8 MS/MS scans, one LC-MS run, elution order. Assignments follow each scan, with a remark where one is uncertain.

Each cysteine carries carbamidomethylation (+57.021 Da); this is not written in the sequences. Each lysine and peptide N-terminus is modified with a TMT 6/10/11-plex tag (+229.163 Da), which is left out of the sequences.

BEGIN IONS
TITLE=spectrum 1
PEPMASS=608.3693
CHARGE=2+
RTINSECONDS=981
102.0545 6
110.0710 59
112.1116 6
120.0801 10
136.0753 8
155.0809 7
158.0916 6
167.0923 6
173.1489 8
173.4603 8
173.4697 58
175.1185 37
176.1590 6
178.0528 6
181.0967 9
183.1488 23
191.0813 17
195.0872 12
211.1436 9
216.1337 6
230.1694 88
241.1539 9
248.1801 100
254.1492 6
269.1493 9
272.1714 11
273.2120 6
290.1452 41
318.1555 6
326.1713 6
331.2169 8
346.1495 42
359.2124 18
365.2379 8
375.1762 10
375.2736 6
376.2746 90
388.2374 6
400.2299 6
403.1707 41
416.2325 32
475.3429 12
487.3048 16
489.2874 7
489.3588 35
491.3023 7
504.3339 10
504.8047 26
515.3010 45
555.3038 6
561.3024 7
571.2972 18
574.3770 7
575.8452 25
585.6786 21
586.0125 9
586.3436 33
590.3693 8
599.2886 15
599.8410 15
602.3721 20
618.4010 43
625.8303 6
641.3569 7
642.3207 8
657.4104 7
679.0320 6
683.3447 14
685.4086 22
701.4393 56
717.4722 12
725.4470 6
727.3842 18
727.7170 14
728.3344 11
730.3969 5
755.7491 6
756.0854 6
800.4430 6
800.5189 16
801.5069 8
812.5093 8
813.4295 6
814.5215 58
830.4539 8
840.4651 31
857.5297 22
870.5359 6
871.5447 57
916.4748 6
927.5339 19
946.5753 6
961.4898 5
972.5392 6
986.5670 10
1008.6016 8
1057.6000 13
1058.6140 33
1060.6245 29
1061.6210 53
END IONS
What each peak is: -
Matches: unknown
Neutral mass: 1214.724 Da

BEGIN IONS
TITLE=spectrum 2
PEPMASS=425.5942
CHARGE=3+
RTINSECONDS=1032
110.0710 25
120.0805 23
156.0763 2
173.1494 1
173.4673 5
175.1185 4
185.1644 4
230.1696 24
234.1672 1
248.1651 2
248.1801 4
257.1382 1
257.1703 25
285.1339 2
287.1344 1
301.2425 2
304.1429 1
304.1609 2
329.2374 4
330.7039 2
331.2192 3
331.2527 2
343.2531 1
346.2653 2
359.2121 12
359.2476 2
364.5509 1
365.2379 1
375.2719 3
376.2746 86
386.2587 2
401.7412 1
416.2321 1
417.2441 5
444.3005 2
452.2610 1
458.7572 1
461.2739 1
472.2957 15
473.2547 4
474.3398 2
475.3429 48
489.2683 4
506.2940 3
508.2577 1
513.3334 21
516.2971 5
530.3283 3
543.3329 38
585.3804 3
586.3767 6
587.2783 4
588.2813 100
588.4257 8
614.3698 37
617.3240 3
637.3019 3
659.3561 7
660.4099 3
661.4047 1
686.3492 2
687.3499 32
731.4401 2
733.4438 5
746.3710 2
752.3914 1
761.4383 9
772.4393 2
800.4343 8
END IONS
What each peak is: y1 (376.2746), y2 (475.3429), y3 (588.4257), b1 (359.2121), b2 (416.2321), b3 (473.2547), b4 (588.2813), b5 (687.3499), b6 (800.4343), y1-NH3 (359.2476), a1 (331.2192), a5 (659.3561), a6 (772.4393), whole tag (230.1696)
Matches:
* EGGDVLVK - 0.95
Precursor error: -3.1 ppm
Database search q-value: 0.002
Neutral mass: 1273.761 Da
Probable second peptide in the scan: ELAAFHK [z=3] - b2 (472.2957), y2 (513.3334), b3 (543.3329), b4 (614.3698), y4 (731.4401), b5 (761.4383)

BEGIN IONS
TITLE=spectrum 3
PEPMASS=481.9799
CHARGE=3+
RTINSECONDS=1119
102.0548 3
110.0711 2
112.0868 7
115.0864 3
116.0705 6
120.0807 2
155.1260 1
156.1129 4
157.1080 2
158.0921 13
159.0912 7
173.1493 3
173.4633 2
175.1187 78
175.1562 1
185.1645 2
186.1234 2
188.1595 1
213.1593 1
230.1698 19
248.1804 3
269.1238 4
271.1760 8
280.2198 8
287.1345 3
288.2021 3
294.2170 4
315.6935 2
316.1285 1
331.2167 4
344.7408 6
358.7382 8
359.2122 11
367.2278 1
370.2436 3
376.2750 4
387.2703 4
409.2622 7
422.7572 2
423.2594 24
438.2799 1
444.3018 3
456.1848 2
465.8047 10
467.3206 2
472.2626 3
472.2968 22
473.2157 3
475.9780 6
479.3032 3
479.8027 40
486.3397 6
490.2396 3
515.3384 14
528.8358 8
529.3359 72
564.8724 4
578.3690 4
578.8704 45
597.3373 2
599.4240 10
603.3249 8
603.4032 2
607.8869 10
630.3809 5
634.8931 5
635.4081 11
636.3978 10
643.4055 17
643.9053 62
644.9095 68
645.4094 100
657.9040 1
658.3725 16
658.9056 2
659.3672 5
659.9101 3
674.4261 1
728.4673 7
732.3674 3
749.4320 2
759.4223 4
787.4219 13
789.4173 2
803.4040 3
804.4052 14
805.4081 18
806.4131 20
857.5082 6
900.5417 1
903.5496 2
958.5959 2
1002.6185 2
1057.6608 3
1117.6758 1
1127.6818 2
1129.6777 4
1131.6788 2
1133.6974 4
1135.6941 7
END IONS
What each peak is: -
Matches: unknown
Neutral mass: 1442.918 Da

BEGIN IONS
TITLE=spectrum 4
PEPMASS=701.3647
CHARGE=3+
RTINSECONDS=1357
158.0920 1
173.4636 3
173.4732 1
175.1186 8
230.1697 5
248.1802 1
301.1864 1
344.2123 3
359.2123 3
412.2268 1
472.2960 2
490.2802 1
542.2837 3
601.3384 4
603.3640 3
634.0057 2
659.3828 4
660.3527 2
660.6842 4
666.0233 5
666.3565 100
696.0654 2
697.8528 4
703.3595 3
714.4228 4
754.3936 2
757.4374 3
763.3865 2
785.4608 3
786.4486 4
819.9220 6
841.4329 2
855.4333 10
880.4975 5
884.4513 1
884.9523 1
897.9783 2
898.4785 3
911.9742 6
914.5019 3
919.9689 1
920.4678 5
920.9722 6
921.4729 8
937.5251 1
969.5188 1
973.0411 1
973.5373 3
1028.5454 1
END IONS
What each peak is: -
Matches: no reliable match
Neutral mass: 2101.072 Da

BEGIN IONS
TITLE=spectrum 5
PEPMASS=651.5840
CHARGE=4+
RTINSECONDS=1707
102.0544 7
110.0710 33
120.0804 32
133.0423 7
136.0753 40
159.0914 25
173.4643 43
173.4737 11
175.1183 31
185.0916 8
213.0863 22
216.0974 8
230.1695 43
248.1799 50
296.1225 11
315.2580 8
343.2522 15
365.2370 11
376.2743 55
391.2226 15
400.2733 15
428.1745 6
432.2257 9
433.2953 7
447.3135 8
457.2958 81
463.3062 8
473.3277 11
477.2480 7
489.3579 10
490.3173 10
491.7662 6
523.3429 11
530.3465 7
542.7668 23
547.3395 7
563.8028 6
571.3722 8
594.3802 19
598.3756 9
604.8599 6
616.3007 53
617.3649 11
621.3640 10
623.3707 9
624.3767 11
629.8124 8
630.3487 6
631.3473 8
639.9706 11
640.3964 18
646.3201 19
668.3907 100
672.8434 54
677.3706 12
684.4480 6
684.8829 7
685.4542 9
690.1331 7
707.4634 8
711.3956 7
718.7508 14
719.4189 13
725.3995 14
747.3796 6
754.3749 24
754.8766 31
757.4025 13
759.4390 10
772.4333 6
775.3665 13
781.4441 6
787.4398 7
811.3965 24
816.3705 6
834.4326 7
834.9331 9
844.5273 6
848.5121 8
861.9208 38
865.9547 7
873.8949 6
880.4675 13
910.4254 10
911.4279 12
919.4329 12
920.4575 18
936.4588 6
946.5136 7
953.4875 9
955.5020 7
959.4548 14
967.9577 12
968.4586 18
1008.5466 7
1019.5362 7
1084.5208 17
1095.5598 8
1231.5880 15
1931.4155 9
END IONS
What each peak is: -
Matches: no reliable match
Neutral mass: 2602.307 Da

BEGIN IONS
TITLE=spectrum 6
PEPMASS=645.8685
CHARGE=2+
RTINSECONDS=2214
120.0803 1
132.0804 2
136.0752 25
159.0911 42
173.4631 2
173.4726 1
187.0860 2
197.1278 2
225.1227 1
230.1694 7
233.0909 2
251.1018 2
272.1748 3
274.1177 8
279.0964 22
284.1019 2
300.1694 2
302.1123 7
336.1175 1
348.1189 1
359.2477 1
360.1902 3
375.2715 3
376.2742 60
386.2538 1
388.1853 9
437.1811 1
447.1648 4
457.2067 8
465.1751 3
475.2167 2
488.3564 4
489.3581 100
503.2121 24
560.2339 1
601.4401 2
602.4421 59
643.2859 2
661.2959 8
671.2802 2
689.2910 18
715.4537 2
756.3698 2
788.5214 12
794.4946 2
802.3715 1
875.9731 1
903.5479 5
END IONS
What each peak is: -
Matches: no confident match
Neutral mass: 1289.722 Da

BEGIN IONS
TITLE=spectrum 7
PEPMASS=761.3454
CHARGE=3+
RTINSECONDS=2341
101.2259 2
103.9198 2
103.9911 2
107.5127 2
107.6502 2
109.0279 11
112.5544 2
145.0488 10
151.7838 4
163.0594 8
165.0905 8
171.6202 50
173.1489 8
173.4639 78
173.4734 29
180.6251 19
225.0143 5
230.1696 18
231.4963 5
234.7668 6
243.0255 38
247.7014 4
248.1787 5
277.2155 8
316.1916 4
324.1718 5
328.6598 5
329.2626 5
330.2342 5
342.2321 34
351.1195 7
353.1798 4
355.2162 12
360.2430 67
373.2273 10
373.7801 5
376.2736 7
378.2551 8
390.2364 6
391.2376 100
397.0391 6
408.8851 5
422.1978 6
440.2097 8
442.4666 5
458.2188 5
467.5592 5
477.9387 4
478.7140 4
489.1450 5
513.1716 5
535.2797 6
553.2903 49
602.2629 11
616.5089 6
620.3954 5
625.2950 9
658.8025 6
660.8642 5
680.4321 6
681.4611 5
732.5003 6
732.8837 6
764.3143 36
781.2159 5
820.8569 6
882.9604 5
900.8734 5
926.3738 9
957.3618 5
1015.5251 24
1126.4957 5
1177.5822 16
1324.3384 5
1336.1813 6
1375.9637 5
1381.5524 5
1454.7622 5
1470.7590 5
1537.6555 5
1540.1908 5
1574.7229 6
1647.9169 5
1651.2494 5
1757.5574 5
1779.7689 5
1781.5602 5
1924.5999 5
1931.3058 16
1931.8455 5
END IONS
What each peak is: -
Matches: no reliable match
Neutral mass: 2281.014 Da

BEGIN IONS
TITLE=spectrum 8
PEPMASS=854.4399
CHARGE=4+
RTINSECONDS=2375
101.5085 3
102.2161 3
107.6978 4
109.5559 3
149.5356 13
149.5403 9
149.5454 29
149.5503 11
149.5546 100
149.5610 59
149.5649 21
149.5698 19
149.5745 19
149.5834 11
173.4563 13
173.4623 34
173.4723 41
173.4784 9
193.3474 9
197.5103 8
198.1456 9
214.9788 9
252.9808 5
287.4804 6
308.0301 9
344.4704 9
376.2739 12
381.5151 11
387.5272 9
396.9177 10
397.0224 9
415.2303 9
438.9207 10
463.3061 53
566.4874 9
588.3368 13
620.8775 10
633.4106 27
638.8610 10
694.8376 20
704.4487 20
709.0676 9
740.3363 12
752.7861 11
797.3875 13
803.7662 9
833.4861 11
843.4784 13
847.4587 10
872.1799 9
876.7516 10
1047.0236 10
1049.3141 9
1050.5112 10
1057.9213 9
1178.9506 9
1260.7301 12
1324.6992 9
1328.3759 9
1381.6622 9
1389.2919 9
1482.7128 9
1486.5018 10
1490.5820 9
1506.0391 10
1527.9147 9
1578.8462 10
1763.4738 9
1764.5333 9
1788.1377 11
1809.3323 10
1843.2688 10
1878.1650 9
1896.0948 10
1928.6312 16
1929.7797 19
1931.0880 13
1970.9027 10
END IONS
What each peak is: -
Matches: not identified
Neutral mass: 3413.730 Da

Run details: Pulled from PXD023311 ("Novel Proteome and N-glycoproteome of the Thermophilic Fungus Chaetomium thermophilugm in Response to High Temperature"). Organism: Thermochaetoides thermophila. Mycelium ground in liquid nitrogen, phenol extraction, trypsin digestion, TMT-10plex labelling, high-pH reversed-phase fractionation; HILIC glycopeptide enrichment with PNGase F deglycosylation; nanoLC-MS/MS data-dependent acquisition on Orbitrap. Conditions of this sample: strain: CGMCC 3.17990; material: mycelium; medium: CCM medium; time: 3 days growth; temperature: 30, 50 and 55 °C mixed in one TMT set; fraction: 10. Digestion was done with trypsin. Which instrument and fragmentation? Q Exactive Plus and HCD.